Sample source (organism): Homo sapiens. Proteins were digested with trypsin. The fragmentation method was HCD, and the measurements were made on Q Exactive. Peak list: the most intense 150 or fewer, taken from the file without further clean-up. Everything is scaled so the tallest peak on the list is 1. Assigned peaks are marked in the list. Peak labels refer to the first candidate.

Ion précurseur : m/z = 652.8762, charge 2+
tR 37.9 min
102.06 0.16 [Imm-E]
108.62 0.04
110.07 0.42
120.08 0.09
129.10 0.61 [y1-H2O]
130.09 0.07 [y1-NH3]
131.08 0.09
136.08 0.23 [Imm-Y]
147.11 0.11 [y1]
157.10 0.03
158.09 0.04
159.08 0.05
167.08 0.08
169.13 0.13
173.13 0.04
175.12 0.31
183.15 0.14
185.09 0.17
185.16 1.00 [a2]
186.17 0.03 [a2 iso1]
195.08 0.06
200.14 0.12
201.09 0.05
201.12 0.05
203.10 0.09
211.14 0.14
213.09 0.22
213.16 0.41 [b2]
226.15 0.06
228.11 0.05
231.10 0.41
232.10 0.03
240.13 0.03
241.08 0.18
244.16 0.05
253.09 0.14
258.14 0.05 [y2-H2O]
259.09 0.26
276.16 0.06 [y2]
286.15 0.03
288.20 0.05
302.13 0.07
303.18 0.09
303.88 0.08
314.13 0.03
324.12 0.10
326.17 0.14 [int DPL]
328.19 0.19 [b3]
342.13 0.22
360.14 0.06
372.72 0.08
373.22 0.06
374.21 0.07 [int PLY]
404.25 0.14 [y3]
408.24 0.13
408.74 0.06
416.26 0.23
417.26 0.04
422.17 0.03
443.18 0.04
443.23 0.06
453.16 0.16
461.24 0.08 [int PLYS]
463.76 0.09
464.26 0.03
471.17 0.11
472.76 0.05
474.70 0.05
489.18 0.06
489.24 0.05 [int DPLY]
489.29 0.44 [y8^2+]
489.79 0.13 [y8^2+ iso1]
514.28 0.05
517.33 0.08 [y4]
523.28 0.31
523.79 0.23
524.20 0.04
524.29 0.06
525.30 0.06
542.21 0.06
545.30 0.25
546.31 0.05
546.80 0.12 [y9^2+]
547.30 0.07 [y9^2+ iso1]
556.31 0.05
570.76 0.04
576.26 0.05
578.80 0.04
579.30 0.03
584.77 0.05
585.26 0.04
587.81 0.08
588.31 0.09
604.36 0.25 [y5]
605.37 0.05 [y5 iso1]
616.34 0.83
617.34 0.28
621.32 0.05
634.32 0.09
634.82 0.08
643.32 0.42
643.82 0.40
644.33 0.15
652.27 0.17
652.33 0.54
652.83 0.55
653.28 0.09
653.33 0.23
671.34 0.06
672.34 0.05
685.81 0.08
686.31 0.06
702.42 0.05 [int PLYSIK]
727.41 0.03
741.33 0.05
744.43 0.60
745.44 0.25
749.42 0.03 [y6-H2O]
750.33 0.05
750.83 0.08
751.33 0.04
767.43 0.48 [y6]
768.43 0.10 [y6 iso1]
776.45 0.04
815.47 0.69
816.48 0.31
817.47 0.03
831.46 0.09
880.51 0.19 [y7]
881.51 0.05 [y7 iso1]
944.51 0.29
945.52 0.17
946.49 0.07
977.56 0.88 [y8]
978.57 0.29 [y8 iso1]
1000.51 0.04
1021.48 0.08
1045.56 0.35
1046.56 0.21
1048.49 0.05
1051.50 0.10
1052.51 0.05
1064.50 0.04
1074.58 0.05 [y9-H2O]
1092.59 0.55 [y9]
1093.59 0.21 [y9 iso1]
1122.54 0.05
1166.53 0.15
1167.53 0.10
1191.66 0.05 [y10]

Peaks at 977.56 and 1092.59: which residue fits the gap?
A gap of 115.03 fits aspartate (D), residue mass 115.03.

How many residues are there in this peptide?
It has 11 residues.

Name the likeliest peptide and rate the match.
LVDPLYSIKEK (99%)

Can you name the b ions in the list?
b2 and b3.

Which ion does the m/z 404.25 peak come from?
The m/z 404.25 peak is y3, meaning the last 3 residues (KEK), charge 1+.

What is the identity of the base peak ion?
mz=185.16; ion=a2; description=the first 2 residues (LV), charge 1+, minus CO